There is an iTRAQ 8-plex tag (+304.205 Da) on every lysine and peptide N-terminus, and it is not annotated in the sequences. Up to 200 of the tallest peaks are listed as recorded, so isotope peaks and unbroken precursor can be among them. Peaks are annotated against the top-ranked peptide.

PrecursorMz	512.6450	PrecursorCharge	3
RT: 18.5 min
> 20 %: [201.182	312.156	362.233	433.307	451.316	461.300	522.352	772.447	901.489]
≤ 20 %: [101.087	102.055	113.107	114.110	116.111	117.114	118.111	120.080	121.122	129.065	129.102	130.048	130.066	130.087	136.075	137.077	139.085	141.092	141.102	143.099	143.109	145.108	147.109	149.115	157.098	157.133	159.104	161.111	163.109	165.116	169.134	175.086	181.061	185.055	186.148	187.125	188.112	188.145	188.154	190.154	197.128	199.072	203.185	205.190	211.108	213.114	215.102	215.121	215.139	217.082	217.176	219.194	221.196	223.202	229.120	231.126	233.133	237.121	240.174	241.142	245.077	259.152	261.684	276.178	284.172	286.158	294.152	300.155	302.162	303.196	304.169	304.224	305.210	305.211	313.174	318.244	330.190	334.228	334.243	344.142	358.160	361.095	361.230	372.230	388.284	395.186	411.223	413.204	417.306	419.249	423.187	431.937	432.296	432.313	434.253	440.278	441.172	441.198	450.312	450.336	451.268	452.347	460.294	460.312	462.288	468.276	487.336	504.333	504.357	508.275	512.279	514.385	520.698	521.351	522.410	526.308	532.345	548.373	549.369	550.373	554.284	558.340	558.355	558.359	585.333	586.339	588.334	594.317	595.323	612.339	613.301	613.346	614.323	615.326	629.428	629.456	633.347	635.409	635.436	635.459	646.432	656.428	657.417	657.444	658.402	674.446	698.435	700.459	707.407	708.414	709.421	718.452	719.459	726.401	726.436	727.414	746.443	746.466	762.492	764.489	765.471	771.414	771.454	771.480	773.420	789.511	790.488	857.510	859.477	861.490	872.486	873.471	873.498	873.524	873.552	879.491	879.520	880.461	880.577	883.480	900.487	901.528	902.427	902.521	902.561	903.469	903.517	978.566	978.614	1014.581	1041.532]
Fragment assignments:
mz,ion
451.316,y1+
522.352,y2+
635.436,y3+
978.566,y6+
362.233,b1+
461.300,b2+
558.355,b3+
657.417,b4+
772.447,b5+
901.489,b6+
1014.581,b7+
746.466,y4-H2O+
861.490,y5-H2O+
883.480,b6-H2O+
433.307,a2+
629.428,a4+
873.498,a6+
169.134,int. VP-CO
197.128,int. VP
215.102,int. VD
217.082,int. DE-CO
245.077,int. DE
312.156,int. PVD
344.142,int. VDE
358.160,int. DEI
411.223,int. VPVD
441.198,int. PVDE
554.284,int. PVDEI
102.055,immonium E
305.211,intact tag
113.107,reporter ion
114.110,reporter ion
116.111,reporter ion
117.114,reporter ion
118.111,reporter ion
121.122,reporter ion
Peptide: GVPVDEIAK, probability 0.99
Modifications: only the fixed ones
Formula: C55[13C]14H118N16[15N]2O20
Calculated mass: 1534.9180 Da
Precursor mass error: -3.2 ppm
Protein's organism: Thermococcus eurythermalis
Order not shown by the fragments: none

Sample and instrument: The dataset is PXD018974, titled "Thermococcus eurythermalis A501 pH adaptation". The sample is from Thermococcus eurythermalis. The sample: strain: A501; material: cells; medium: Thermococcales rich medium; time: mid-exponential phase; mixed conditions: pH 4, pH 7 (control), pH 9; genome: CP008887-CP008888. Peptides were produced with trypsin as the protease. Source instrument: TripleTOF 5600.